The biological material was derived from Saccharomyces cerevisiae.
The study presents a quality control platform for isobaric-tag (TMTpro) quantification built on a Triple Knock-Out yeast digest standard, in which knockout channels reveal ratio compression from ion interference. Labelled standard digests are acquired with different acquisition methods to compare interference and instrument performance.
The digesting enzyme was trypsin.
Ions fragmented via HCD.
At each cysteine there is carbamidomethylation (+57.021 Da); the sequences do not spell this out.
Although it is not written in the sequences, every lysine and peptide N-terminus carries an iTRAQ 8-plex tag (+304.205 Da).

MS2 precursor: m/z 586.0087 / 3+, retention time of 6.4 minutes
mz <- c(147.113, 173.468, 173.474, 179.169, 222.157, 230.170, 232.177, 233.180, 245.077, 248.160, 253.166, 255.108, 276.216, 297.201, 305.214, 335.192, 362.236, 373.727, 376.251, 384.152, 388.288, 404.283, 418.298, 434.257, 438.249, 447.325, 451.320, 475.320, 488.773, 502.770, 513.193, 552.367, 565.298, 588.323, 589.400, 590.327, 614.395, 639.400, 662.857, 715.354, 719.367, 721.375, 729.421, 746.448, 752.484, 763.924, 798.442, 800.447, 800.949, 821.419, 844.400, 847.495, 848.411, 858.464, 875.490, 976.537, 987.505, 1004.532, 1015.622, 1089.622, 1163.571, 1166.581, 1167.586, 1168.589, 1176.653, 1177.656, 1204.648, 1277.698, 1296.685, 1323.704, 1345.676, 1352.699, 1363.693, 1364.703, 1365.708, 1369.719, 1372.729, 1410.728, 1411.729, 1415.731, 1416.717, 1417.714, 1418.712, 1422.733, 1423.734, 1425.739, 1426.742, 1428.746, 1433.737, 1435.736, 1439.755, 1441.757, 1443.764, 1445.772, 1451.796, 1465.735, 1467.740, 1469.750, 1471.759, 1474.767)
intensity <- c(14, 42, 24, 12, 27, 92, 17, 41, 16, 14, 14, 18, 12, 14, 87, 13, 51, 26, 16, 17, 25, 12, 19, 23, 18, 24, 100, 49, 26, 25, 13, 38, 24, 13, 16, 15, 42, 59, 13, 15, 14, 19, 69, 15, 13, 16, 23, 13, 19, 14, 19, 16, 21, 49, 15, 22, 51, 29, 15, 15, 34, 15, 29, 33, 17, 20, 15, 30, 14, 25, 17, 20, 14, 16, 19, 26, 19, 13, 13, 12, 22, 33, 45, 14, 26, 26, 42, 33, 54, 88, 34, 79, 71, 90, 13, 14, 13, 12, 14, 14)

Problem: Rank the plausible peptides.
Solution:
1. GLRDEELSTK (0.99)

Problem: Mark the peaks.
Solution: {"305.214": "intact tag", "362.236": "b1", "373.727": "b4++", "438.249": "b5++", "447.325": "a2", "451.320": "y1", "475.320": "b2", "502.770": "b6++", "552.367": "y2", "614.395": "b3-NH3", "639.400": "y3", "729.421": "b4-NH3", "746.448": "b4", "752.484": "y4", "847.495": "a5", "858.464": "b5-NH3", "875.490": "b5", "976.537": "a6", "987.505": "b6-NH3", "1004.532": "b6", "1176.653": "a8", "1177.656": "a8 iso1", "1204.648": "b8"}

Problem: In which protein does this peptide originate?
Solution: MYG1 protein YER156C (YER156C, P40093), residues 296 to 305.

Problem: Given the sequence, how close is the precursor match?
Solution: Theoretical m/z = 586.0069, thus error = +3.1 ppm.

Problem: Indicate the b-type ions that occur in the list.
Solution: b1, b2, b4, b5, b6 and b8.